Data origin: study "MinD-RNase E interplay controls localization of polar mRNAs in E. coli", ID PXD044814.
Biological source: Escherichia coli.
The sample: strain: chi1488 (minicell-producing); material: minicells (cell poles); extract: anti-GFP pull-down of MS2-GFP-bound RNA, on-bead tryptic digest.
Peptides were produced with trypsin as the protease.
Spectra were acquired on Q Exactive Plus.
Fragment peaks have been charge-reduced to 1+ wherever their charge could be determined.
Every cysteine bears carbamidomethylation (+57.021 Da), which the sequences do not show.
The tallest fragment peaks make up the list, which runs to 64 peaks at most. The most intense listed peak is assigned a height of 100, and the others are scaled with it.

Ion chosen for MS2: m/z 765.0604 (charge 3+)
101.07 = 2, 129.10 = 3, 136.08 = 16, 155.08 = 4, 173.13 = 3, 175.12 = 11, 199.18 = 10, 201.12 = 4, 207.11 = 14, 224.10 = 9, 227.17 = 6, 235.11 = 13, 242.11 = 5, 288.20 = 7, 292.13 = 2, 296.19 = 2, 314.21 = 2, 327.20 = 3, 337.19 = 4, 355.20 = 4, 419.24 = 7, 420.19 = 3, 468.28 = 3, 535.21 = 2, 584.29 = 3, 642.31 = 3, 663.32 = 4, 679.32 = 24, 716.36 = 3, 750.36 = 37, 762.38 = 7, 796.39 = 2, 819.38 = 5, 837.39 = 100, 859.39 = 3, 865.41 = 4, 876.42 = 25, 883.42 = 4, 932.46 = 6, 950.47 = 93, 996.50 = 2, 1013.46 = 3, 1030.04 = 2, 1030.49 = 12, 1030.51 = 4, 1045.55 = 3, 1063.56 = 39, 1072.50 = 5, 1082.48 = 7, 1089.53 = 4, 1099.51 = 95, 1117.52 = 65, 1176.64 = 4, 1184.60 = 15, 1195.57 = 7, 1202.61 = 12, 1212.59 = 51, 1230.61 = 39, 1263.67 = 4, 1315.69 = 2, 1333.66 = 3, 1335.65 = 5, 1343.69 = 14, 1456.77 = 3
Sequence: YAGQDKVNPGSIILSAEMMLR (99%)
Mods: none; Monoisotopic mass: 2292.1606 Da; Bond coverage: 16 of 20; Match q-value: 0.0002; Organism: Escherichia coli; Observed mass: 2292.159 Da; Order not fixed by the main ion series: Y1-A2, K6-V7, P9-G10, E17-M18
Fragment matches: 101.07 -> imm Q, 136.08 -> imm Y, 155.08 -> int PG, 173.13 -> int SI-CO, 175.12 -> y1, 199.18 -> int II-CO, 201.12 -> int SI, 207.11 -> a2, 224.10 -> int PGS-H2O, 227.17 -> int II, 235.11 -> b2, 242.11 -> int PGS, 288.20 -> y2, 292.13 -> b3, 296.19 -> int SII-H2O, 314.21 -> int SII, 355.20 -> int PGSI, 419.24 -> y3, 420.19 -> b4, 468.28 -> int PGSII, 535.21 -> b5, 679.32 -> y5, 750.36 -> y6, 762.38 -> b7, 819.38 -> y7-H2O, 837.39 -> y7, 859.39 -> b8-NH3, 876.42 -> b8, 932.46 -> y8-H2O, 950.47 -> y8, 1013.46 -> b10-NH3, 1030.04 -> y19++, 1030.49 -> b10, 1045.55 -> y9-H2O, 1063.56 -> y9, 1089.53 -> a11, 1099.51 -> b11-H2O, 1117.52 -> b11, 1176.64 -> y10, 1202.61 -> a12, 1212.59 -> b12-H2O, 1230.61 -> b12, 1263.67 -> y11, 1315.69 -> a13, 1343.69 -> b13, 1456.77 -> b14